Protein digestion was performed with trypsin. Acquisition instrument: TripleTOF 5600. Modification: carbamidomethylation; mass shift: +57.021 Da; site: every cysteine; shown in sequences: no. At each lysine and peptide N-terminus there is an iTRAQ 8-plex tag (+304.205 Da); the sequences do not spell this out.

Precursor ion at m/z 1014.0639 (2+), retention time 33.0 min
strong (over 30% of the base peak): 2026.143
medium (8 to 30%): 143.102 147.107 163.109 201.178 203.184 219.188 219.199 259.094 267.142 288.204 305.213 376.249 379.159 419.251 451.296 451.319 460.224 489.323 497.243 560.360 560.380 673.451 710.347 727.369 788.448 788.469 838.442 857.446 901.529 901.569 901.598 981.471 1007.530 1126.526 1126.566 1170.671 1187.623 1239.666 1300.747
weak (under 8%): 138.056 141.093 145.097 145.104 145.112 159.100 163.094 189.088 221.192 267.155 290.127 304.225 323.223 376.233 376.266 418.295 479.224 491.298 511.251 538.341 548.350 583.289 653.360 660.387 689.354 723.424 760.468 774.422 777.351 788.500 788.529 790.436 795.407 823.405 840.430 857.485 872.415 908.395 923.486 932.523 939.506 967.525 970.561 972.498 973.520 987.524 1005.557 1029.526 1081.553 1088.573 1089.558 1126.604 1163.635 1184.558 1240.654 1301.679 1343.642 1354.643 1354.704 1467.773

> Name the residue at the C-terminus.
Lysine, symbol K.

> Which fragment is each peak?
451.32	y1
972.50	y6
1029.53	y7
1126.57	y8
1239.67	y9
1354.70	y10
1467.77	y11
376.25	b1
560.38	b3
673.45	b4
788.47	b5
901.57	b6
1170.67	b9
840.43	y5-17
1005.56	p-17^2
305.21	intact tag

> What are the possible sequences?
ALAIDLPGN(deam)GFSDK
Confidence: very strong, 99%

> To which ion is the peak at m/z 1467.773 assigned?
Ion: y11. m/z: 1467.773. Corresponds to the last 11 residues (IDLPGNGFSDK), charge 1+.